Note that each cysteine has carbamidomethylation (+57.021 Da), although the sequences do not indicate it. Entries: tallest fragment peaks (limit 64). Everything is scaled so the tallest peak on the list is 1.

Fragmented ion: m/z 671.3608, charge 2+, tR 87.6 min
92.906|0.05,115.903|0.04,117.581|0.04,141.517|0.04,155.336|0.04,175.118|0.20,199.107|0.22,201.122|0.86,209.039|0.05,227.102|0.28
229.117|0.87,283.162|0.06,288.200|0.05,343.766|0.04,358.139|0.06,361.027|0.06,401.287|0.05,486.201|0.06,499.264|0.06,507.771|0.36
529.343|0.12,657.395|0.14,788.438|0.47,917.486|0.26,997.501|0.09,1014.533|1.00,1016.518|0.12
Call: DLVPEMQQLLR
Reliability: 0.99
Other candidates: none found
Elemental formula: C58H100N16O18S | Monoisotopic mass: 1340.7122 Da | Precursor error: -3.9 ppm | Share of listed intensity explained: 90% | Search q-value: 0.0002 | Order taken from the database: D1-L2
Peaks accounted for:
ion	m/z
y8	1014.533
b2	229.117
a2	201.122
y6	788.438
y8^2	507.771
int(PE)	227.102
y7	917.486
int(PE-CO)	199.107
y1	175.118
y5	657.395
y4	529.343
y8-NH3	997.501
int(PEMQ)	486.201
int(PEM)	358.139
y8-NH3^2	499.264
y2	288.200
y3	401.287

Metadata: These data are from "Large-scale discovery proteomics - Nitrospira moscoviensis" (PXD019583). Sample: Nitrospira moscoviensis. Sample details: run type: fraction series; strain: M-1; genome: NZ_CP011801.1; material: cells; medium: NOB mineral salts medium with nitrite; setting: membrane bioreactor, steady state; extract: soluble protein fraction, high pH reversed-phase fractionated; fraction: high pH fraction 5. Digestion enzyme: trypsin. Acquisition instrument: Q Exactive.